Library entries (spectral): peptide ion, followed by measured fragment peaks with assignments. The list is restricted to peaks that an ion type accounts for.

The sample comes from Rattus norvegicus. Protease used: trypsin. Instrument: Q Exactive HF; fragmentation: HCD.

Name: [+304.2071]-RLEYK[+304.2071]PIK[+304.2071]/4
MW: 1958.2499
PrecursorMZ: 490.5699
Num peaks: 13
136.076 25 immonium Y
231.161 6 b1^2+
305.214 48 whole tag
352.224 7 b3^2+
451.320 100 y1
557.372 12 b2-NH3
564.404 25 y2
641.393 9 b5-NH3^2+
661.457 29 y3
686.415 19 b3-NH3
703.441 11 b3
849.478 6 b4-NH3
866.504 10 b4
Probability: 0.99